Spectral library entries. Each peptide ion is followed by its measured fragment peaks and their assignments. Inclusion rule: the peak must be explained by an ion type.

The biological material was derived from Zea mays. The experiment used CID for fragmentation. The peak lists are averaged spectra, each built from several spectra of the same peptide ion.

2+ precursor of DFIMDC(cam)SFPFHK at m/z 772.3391
235.101, 333 (a2)
263.096, 287 (b2)
360.149, 219 (int IMD)
376.176, 390 (b3)
382.182, 178 (int PFH)
510.280, 266 (y4-H2O)
528.286, 776 (y4)
584.741, 329 (y9^2+)
641.290, 169 (y10^2+)
762.389, 236 (y6)
922.414, 364 (y7)
1037.440, 1000 (y8)
1168.479, 657 (y9)
Probability: 99%

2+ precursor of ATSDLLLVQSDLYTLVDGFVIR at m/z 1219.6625
288.197, 139 (y2)
375.147, 393 (b4)
387.266, 195 (y3)
417.193, 171 (int TSDL)
470.219, 238 (b5-H2O)
488.228, 497 (b5)
573.318, 174 (a6)
583.302, 291 (b6-H2O)
591.357, 660 (y5)
601.311, 876 (b6)
686.401, 119 (a7)
696.384, 213 (b7-H2O)
706.379, 580 (y6)
714.393, 1000 (b7)
795.450, 208 (b8-H2O)
805.448, 424 (y7)
813.461, 888 (b8)
918.529, 235 (y8)
941.518, 395 (b9)
1019.574, 401 (y9)
1028.542, 139 (b10)
1182.636, 196 (y10)
1295.720, 132 (y11)
1410.740, 85 (y12)
1411.754, 87 (y12 M+1)
1497.788, 182 (y13)
1625.838, 206 (y14)
Probability: 99%

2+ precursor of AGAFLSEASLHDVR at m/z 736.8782
200.100, 55 (b3)
274.180, 317 (y2)
319.172, 254 (a4)
320.170, 106 (a4 M+1)
347.162, 95 (b4)
389.209, 268 (y3)
390.201, 85 (y7-H2O^2+)
432.250, 289 (a5)
460.248, 139 (b5)
526.260, 407 (y4)
529.263, 54 (b6-H2O)
547.277, 50 (b6)
563.789, 241 (y10^2+)
637.322, 304 (y11^2+)
639.339, 189 (y5)
658.307, 129 (b7-H2O)
672.836, 220 (y12^2+)
701.341, 63 (y13^2+)
701.846, 95 (y13^2+ M+1)
726.378, 576 (y6)
727.869, 171 (parent-H2O^2+)
729.358, 160 (b8-H2O)
747.347, 81 (b8)
797.414, 520 (y7)
926.456, 530 (y8)
995.475, 72 (y9-H2O)
996.475, 76 (y9-NH3)
1013.490, 1000 (y9)
1084.526, 50 (b11)
1126.573, 486 (y10)
1199.550, 192 (b12)
Probability: 99%

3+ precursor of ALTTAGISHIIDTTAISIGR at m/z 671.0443
369.206, 135 (b4-H2O)
432.249, 389 (y4)
545.333, 522 (y5)
616.368, 406 (y6)
648.856, 133 (y12^2+)
665.364, 225 (parent-NH3^3+)
692.374, 210 (y13^2+)
717.416, 235 (y7)
777.425, 568 (y15^2+)
812.944, 575 (y16^2+)
818.462, 261 (y8)
863.466, 572 (y17^2+)
905.484, 130 (y18-NH3^2+)
913.991, 1000 (y18^2+)
933.489, 417 (y9)
965.537, 117 (b10)
1046.570, 350 (y10)
1159.652, 121 (y11)
Probability: 99%